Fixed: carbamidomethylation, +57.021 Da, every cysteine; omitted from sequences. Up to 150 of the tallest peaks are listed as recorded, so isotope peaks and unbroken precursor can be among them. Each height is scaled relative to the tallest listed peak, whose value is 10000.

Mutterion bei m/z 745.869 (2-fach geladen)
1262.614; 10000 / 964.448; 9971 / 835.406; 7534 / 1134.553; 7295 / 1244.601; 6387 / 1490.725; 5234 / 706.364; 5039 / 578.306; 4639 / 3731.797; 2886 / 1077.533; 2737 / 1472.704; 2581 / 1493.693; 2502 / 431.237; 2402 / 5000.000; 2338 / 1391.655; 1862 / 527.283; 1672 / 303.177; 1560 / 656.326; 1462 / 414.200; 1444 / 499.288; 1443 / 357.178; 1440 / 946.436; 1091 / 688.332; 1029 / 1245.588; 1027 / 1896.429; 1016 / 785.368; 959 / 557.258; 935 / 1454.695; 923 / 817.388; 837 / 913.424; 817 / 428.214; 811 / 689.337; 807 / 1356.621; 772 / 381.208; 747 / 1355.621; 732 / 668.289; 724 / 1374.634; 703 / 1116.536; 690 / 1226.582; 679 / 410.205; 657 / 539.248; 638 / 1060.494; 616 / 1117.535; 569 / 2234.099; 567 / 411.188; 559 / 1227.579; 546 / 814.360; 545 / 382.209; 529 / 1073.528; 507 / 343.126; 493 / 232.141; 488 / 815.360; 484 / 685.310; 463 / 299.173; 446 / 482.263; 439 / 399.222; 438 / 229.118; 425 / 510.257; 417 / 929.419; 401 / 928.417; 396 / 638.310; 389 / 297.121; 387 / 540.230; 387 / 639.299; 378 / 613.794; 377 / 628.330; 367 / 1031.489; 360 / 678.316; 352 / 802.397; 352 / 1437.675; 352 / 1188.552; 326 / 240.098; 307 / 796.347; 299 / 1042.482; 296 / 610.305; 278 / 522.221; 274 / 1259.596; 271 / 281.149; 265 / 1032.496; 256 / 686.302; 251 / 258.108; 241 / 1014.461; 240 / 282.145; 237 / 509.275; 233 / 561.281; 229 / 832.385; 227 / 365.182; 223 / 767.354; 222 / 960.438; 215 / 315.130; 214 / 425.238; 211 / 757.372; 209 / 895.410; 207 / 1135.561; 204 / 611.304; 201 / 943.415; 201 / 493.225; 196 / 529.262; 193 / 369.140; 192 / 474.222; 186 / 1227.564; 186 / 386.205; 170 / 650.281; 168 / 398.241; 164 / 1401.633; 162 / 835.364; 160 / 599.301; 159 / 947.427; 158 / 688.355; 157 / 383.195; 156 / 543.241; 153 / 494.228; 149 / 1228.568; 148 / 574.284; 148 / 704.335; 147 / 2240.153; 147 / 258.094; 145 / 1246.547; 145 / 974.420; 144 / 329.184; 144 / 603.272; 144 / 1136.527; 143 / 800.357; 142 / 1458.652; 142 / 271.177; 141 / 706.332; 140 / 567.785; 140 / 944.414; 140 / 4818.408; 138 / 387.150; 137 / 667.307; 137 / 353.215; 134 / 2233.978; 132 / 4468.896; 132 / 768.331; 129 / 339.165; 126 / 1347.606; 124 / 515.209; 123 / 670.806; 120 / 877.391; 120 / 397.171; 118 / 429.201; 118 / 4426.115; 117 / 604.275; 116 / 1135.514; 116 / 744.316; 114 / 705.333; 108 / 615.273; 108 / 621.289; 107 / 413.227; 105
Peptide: VEQGLEEQFQAGR
Match confidence: secure
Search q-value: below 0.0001; Precursor neutral mass: 1489.723 Da; Order not fixed by the main ion series: G12-R13
Labelled peaks:
229.118	b2
232.141	y2
240.098	int EQ-H2O
258.108	int EQ
297.121	int EQG-H2O
299.173	int QGL
303.177	y3
315.130	int EQG
329.184	a3
339.165	b3-H2O
357.178	b3
369.140	int EEQ-H2O
386.205	a4
387.150	int EEQ
397.171	b4-NH3
413.227	y4-H2O
414.200	b4
428.214	int EQGL
429.201	int GLEE
431.237	y4
499.288	a5
509.275	b5-H2O
510.257	b5-NH3
527.283	b5
561.281	y5-NH3
567.785	y10++
578.306	y5
628.330	a6
638.310	b6-H2O
639.299	b6-NH3
656.326	b6
706.364	y6
757.372	a7
767.354	b7-H2O
785.368	b7
817.388	y7-H2O
835.406	y7
895.410	b8-H2O
913.424	b8
946.436	y8-H2O
947.427	y8-NH3
964.448	y8
1032.496	a9
1042.482	b9-H2O
1060.494	b9
1077.533	y9
1116.536	y10-H2O
1117.535	y10-H2O iso1
1134.553	y10
1135.561	y10 iso1
1188.552	b10
1244.601	y11-H2O
1245.588	y11-NH3
1259.596	b11
1262.614	y11
1374.634	y12-NH3
1391.655	y12
1490.725	parent

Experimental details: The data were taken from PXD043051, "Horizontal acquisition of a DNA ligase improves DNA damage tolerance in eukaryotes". Sample origin: Adineta vaga. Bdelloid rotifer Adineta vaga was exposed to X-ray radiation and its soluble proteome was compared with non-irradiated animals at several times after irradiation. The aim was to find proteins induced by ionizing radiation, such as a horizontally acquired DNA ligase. Sample details: material: whole animal soluble protein extract. Protein cleavage by trypsin. These spectra were measured on timsTOF Pro.